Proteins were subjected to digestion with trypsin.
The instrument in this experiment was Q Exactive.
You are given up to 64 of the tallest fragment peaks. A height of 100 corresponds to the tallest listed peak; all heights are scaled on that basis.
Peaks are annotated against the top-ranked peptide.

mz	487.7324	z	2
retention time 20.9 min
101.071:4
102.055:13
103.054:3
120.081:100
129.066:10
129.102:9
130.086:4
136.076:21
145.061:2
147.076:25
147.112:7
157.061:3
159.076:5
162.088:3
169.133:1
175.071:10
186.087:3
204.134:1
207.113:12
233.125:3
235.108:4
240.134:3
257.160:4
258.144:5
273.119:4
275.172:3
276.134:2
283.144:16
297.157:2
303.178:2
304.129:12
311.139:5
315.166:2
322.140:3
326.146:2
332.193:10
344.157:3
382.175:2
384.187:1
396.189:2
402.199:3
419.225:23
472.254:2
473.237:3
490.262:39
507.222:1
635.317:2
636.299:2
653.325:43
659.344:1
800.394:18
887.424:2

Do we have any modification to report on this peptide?
The answer is no.

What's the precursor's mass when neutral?
Using (m/z − 1.00728) × 2, the mass is 973.450 Da.

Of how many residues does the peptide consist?
9 residues in total.

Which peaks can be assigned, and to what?
Q immonium	101.071
F immonium	120.081
y1-H2O	129.102
y1-NH3	130.086
Y immonium	136.076
internal SG	145.061
a2	147.076
y1	147.112
b2-H2O	157.061
internal AS	159.076
b2	175.071
internal GQ	186.087
internal SF-CO	207.113
internal SF	235.108
y2-H2O	257.160
y2-NH3	258.144
internal SGQ	273.119
y2	275.172
internal FY-CO	283.144
b3-H2O	304.129
internal FY	311.139
y3-NH3	315.166
b3	322.140
y3	332.193
internal ASGQ	344.157
internal FYA	382.175
y4-NH3	402.199
y4	419.225
y5-H2O	472.254
y5-NH3	473.237
y5	490.262
y6-H2O	635.317
y6-NH3	636.299
y6	653.325
y7	800.394
y8	887.424

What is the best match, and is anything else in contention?
1) SSFYASGQK (99%)